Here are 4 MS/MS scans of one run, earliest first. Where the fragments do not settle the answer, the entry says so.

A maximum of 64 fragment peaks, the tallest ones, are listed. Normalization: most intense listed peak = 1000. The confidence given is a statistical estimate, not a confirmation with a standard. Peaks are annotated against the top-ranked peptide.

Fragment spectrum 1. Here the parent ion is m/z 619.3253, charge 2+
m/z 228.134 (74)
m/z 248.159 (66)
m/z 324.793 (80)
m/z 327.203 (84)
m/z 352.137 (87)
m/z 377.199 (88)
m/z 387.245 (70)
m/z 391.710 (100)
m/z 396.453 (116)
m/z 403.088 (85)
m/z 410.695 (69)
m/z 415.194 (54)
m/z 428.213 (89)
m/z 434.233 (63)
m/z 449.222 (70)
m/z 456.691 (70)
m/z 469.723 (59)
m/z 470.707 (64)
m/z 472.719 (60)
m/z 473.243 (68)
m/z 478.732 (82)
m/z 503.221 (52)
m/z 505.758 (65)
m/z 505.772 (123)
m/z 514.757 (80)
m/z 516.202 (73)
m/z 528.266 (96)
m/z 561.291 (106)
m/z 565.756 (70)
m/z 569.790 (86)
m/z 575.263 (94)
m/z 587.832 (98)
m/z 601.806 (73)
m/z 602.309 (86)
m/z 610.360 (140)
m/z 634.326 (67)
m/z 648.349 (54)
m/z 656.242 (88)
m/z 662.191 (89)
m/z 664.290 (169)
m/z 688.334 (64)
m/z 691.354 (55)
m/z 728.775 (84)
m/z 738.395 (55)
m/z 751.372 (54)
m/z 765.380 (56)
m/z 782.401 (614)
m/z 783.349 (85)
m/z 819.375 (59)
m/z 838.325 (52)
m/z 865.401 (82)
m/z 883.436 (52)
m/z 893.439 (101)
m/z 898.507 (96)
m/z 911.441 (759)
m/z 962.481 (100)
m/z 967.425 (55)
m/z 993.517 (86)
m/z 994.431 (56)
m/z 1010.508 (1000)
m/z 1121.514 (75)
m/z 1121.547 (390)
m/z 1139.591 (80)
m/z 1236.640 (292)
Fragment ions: 248.159 -> y2; 377.199 -> y3; 782.401 -> y6; 391.710 -> y6^2; 911.441 -> y7; 1010.508 -> y8; 505.758 -> y8^2; 569.790 -> y9^2; 228.134 -> b2; 327.203 -> b3; 602.309 -> y5-NH3; 765.380 -> y6-NH3; 893.439 -> y7-H2O; 1121.547 -> y9-NH3
Rank 1: VQVEYK(+57.02)GETK (confidence 0.40) or VQVEYKGE(+57.02)TK (confidence 0.30) or anything else (confidence 0.30)
The peaks do not settle the modification site.

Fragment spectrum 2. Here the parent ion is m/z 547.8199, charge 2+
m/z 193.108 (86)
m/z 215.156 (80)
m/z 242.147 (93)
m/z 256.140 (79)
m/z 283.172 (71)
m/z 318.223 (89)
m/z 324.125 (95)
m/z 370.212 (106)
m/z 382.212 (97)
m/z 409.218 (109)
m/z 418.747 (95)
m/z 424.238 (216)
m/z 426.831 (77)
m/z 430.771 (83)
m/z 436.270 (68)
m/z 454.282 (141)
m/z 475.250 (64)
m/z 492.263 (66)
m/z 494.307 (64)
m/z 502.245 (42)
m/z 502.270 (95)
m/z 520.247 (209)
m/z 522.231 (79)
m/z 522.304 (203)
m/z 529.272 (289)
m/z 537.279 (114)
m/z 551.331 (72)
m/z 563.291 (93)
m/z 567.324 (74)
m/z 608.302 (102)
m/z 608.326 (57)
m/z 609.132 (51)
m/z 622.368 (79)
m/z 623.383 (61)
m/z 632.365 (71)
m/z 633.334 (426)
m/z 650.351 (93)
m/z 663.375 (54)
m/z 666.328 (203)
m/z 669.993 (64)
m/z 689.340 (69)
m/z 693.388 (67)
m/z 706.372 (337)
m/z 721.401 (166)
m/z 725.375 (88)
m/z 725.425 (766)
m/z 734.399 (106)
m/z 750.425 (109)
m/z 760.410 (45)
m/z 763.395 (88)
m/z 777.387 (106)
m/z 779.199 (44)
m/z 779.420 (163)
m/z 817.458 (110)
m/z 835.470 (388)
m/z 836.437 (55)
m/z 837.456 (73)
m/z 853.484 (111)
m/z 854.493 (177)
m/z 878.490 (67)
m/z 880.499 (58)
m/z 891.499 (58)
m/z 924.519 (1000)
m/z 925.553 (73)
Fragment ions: 725.425 -> y7; 853.484 -> y8; 924.519 -> y9; 242.147 -> b2; 891.499 -> b8; 835.470 -> y8-H2O; 409.218 -> b4-H2O; 522.304 -> b5-H2O; 760.410 -> b7-H2O
Rank 1: (+57.02)-LAQGLTHLGK (confidence 0.85) or anything else (confidence 0.15)

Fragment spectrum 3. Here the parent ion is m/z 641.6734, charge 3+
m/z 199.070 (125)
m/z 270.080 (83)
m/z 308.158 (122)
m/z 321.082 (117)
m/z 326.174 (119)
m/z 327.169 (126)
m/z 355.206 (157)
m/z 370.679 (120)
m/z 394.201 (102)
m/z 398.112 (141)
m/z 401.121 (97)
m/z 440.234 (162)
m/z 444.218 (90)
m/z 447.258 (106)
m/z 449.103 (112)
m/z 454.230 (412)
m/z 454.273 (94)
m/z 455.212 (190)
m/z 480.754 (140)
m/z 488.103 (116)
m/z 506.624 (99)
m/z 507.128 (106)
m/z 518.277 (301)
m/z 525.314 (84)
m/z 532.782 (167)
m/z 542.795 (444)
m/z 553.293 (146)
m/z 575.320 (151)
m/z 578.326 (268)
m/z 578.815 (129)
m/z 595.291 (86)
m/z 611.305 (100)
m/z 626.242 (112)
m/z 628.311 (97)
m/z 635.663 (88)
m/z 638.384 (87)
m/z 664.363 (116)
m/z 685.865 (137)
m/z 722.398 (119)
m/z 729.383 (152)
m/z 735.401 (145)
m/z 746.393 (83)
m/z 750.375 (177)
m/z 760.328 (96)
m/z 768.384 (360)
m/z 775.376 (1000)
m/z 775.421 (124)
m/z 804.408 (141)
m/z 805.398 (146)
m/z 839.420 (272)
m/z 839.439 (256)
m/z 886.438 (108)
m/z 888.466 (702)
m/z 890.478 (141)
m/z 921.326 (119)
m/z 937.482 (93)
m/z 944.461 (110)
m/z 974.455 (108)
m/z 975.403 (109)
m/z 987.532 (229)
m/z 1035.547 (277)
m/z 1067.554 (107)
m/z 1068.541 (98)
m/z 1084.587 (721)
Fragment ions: 628.311 -> y6; 775.376 -> y7; 888.466 -> y8; 987.532 -> y9; 1084.587 -> y10; 542.795 -> y10^2; 578.326 -> y11^2; 685.865 -> y13^2; 735.401 -> y14^2; 454.230 -> b4; 553.293 -> b5; 768.384 -> b7; 839.420 -> b8; 1035.547 -> b10; 839.439 -> b16^2; 1067.554 -> y10-NH3; 308.158 -> b3-NH3; 750.375 -> b7-H2O; 635.663 -> precursor-H2O^3; 447.258 -> int. VIFS
Rank 1: QT(-18.01)LEVSQAPVIFSHSAAR (confidence 0.60) or QTLE(-18.01)VSQAPVIFSHSAAR (confidence 0.25) or anything else (confidence 0.15)
The peaks do not settle the modification site.

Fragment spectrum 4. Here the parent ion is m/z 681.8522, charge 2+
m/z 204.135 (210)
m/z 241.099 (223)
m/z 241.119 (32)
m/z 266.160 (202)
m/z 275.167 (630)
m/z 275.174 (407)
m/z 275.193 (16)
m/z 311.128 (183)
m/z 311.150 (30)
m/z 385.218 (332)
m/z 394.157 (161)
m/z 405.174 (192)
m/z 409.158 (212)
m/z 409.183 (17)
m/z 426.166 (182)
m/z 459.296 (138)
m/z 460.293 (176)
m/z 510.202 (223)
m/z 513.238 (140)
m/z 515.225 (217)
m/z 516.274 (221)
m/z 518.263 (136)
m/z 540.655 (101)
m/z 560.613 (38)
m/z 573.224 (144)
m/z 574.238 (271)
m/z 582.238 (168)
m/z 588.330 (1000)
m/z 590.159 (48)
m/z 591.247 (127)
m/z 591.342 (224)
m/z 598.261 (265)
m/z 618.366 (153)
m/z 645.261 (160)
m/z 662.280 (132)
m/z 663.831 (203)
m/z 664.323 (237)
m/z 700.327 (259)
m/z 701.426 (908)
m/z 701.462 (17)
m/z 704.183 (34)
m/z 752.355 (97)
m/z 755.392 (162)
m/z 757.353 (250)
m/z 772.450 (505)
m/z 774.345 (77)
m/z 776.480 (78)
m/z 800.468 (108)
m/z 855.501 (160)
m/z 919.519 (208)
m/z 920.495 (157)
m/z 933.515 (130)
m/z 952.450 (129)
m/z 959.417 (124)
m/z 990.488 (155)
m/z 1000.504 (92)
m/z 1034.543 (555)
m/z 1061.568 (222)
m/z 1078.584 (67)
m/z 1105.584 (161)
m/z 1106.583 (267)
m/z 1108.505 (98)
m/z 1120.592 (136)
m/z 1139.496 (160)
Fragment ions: no ion series assigned
Rank 1: none found

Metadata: Sample origin: Mus musculus. The sample: method: nanoLC-MS/MS, timsTOF Pro. Protein cleavage by trypsin.